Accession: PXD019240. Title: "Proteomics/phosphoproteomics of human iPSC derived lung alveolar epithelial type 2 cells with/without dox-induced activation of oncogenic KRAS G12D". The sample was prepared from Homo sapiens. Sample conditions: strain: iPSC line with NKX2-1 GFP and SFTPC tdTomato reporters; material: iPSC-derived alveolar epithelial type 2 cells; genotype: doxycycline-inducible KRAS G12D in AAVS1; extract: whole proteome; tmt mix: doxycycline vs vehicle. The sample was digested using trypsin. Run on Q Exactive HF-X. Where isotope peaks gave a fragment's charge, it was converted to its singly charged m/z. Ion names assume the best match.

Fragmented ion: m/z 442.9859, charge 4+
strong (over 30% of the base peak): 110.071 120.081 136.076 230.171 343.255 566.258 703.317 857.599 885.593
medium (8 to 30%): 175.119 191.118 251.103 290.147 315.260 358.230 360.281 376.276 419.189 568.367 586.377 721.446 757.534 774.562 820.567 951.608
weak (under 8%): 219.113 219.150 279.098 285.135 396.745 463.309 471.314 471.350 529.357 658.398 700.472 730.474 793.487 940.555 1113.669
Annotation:
175.12  y(1) +R
290.15  y(2) +D
419.19  y(3) +E
566.26  y(4) +F
703.32  y(5) +H
471.35  b(2) +LK(tmt)
586.38  b(3) +D
568.37  b(3)-H2O
191.12  internal AF-CO
219.11  internal AF
251.10  internal DY-CO
279.10  internal DY
285.14  internal HF
110.07  Imm-H
120.08  Imm-F
136.08  Imm-Y
230.17  cleaved tag
Rank 1: LK(tmt)DYAFVHFEDR
Confidence: very high
Mods: a TMT 6/10/11-plex tag on K2
Molecular formula: C80[13C]4H122N19[15N]O22
Backbone bonds with an ion: 7 of 11
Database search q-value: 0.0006
Source protein: Heterogeneous nuclear ribonucleoprotein R (HNRNPR, O43390)
Position in protein: 373-384
Species: Homo sapiens
Observed mass: 1767.914 Da
Residues whose order the peaks leave open: L1-K2, Y4-V7